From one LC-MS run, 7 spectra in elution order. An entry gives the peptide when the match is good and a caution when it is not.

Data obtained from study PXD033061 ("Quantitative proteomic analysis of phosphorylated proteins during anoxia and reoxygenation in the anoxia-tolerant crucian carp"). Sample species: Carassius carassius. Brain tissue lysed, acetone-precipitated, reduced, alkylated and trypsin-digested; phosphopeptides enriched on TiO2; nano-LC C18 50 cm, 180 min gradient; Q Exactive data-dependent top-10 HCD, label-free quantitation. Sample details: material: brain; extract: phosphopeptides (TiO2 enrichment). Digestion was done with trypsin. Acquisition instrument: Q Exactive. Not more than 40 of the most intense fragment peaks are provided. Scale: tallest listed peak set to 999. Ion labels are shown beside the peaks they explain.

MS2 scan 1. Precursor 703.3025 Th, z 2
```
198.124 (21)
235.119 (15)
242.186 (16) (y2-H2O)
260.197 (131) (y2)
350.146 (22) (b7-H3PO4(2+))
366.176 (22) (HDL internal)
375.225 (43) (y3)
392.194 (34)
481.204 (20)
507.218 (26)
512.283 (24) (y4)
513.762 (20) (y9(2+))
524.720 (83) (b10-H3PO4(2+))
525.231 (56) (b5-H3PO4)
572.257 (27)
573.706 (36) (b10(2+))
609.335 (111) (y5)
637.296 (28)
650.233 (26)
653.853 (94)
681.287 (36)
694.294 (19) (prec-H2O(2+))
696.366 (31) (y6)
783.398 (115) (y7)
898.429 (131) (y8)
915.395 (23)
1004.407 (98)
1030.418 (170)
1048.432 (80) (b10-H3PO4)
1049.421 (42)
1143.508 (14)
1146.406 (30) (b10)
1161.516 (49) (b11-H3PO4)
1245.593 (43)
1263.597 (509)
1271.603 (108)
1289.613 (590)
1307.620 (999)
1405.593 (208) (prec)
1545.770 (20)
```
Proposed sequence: [Gln->pyro-Glu]-QTS[Phospho]KDSSPHDLK, low, 50%; alternatively [Gln->pyro-Glu]-QT[Phospho]SKDSSPHDLK, low, 50%
The doubt is over which residue is modified.

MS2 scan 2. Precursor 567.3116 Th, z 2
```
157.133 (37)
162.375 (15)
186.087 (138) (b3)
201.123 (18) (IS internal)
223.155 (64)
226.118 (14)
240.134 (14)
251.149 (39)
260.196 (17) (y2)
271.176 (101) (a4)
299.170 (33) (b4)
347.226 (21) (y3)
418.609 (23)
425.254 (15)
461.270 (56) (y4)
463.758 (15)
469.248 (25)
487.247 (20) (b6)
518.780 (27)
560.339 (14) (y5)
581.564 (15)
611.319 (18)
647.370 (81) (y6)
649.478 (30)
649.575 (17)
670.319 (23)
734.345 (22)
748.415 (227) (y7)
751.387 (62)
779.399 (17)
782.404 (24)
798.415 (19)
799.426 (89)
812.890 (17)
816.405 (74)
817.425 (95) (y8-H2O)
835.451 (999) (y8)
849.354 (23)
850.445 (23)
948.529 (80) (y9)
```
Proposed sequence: GGAISTSVNSIK, very high, 99%

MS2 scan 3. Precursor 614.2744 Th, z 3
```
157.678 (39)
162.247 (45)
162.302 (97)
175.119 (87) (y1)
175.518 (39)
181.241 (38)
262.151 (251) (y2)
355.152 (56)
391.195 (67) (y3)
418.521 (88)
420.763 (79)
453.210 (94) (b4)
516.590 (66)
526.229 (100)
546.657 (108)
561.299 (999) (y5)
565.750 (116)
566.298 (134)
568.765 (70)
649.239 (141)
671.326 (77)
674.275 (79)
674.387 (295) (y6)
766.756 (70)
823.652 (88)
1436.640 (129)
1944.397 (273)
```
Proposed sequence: SEHVTSNSS[Phospho]SALGLESR, very low, 20%; alternatively SEHVTSNS[Phospho]SSALGLESR, very low, 20%; alternatively SEHVTSNSSS[Phospho]ALGLESR, very low, 20%; alternatively SEHVTS[Phospho]NSSSALGLESR, very low, 15%
The doubt is over which residue is modified.

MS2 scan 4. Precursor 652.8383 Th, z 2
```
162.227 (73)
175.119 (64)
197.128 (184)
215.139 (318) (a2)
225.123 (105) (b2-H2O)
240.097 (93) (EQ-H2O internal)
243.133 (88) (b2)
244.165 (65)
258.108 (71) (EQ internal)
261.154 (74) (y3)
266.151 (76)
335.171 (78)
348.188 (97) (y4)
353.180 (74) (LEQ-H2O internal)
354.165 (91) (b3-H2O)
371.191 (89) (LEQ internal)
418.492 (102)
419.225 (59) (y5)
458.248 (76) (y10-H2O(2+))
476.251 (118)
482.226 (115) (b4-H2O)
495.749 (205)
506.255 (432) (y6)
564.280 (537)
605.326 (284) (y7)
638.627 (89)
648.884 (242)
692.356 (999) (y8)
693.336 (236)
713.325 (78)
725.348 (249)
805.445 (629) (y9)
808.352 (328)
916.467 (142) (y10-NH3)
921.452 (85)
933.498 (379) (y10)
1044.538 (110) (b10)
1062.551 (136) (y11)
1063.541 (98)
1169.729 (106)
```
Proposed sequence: ELEQLSVSASGGK, very high, 99%

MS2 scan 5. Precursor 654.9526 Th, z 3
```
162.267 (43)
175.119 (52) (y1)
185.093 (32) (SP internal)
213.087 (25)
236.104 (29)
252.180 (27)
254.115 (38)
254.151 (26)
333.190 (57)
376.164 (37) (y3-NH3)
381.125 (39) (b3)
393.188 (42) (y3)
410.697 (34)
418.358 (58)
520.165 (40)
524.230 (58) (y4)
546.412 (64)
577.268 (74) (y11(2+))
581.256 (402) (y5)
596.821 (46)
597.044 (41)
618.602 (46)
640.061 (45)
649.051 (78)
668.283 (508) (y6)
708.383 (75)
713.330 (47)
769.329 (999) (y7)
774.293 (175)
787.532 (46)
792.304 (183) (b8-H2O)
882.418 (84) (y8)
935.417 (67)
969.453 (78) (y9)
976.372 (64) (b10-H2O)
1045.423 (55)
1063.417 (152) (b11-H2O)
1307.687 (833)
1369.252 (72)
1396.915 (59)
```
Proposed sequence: GRS[Phospho]PTGSSPSSLTSGMMSR, moderate, 75%; alternatively GRSPTGSS[Phospho]PSSLTSGMMSR, very low, 15%; alternatively GRSPTGS[Phospho]SPSSLTSGMMSR, very low, 5%
The doubt is over which residue is modified.

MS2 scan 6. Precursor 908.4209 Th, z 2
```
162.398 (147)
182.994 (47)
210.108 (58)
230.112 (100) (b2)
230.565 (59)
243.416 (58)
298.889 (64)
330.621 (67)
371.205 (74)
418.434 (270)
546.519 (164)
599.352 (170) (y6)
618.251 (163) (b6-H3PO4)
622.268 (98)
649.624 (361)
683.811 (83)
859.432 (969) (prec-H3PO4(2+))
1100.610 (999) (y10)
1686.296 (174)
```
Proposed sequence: TQS[Phospho]GFDPFEKPAGQVK, low, 45%; alternatively T[Phospho]QSGFDPFEKPAGQVK, very low, 15%
The doubt is over which residue is modified.

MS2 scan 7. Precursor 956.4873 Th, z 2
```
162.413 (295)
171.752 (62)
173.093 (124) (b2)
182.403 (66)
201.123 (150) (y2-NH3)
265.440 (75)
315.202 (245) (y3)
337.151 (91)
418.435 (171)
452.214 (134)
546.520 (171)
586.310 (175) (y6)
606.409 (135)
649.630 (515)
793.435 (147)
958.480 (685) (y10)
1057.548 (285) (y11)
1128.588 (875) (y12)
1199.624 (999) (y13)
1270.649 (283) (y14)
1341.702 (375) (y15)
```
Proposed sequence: TAEPTAAAAAVTEAAAAEPAK, high, 90%